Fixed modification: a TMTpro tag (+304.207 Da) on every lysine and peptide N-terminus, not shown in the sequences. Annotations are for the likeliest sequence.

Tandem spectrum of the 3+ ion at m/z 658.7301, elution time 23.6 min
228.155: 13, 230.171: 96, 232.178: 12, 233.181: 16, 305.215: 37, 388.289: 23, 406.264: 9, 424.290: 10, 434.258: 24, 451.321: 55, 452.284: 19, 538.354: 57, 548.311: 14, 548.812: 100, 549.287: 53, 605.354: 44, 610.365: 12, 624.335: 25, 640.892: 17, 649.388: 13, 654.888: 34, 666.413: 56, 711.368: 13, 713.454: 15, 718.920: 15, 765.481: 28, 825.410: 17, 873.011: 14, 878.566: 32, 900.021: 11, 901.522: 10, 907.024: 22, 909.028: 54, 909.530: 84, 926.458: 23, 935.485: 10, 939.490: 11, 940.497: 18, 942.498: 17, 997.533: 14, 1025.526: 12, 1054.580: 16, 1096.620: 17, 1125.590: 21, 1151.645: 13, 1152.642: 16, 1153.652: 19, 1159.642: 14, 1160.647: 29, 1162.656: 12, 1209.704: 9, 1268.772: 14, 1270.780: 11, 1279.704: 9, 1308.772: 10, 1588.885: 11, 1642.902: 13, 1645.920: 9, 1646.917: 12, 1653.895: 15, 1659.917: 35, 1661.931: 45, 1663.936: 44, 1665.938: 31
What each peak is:
451.321,y1+ +K
538.354,y2+ +S
666.413,y3+ +Q
765.481,y4+ +V
878.566,y5+ +L
713.454,y7++ +KD
434.258,b1+ +E
549.287,b2+ +D
1096.620,b4+ +KD
548.812,b4++
1209.704,b5+ +L
605.354,b5++
1308.772,b6+ +V
654.888,b6++
718.920,b7++ +Q
649.388,y3-NH3+
406.264,a1+
305.215,whole tag
Top candidate: EDKDLVQSK 99%
Mods: only the fixed ones | Elemental formula: C68[13C]21H151N15[15N]6O27 | Theoretical neutral mass: 1973.1615 Da | Mass error: +3.5 ppm | Intensity explained: 39% | Bond coverage: 7 of 8 | Protein: Dystonin (Dst, S4R1P5) | Residues: 5684-5692 | Residues whose order the peaks leave open: K3-D4

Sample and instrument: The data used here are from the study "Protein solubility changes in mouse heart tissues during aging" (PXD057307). Organism(s): Mus musculus. The sample: material: heart tissue; fraction: 31. Proteolysis: trypsin. These are HCD spectra acquired on Q Exactive HF.